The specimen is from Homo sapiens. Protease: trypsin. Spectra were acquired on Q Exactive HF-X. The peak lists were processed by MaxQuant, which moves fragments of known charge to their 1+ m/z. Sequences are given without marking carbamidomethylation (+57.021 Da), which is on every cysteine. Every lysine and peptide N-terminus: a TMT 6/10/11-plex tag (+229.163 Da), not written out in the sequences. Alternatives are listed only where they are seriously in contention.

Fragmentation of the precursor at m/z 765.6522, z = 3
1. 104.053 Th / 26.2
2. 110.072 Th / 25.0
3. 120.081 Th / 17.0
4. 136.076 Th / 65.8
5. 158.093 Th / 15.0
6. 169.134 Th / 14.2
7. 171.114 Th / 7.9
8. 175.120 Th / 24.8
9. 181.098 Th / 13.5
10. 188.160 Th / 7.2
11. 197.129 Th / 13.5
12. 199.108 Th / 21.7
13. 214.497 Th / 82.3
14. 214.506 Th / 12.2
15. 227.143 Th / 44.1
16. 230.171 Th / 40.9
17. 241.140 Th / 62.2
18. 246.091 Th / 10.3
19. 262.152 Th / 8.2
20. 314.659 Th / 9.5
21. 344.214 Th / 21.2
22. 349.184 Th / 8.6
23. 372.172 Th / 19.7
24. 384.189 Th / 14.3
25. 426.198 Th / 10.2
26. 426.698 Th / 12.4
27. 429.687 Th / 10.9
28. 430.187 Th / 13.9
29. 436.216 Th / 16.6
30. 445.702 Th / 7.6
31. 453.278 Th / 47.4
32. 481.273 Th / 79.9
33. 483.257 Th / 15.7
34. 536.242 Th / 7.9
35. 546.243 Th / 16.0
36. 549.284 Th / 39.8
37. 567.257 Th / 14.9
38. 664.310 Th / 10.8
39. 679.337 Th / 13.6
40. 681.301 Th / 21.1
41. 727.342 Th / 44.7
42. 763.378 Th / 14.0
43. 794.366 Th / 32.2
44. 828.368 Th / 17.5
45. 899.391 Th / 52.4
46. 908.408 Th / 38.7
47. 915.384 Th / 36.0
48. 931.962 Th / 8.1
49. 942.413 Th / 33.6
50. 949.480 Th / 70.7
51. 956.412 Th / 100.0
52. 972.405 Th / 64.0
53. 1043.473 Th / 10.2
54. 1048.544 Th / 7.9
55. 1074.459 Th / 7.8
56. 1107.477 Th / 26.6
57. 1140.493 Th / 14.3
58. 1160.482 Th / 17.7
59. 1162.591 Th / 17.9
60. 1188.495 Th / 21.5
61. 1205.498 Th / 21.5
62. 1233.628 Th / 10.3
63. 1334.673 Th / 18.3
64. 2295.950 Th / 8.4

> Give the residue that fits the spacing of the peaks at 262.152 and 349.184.
The observed gap, 87.032, agrees with the residue mass of serine (S), 87.032.

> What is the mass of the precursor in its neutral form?
M = (m/z − 1.00728) × 3 = 2293.935 Da.

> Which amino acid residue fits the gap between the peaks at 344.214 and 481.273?
Here the gap is 137.059, a match for histidine (H) with its residue mass of 137.059.

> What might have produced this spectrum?
GGHM[Oxidation]DDGGYSMNFNMSSSR
Certainty: 90%
Alternatives: GGHMDDGGYSM[Oxidation]NFNMSSSR 5%

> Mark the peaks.
imm. M (104.053), imm. H (110.072), imm. F (120.081), imm. Y (136.076), y1-NH3 (158.093), y1 (175.120), intact tag (230.171), b3++ (241.140), internal-MN (246.091), y2 (262.152), b4++ (314.659), b2 (344.214), y3 (349.184), b5++ (372.172), b6++ (429.687), y4 (436.216), a3 (453.278), b3 (481.273), y5 (567.257), b5-CH4SO (679.337), y6 (681.301), b6-CH4SO (794.366), y7 (828.368), b8-CH4SO (908.408), b7 (915.384), y8 (942.413), b8 (972.405), y10 (1160.482)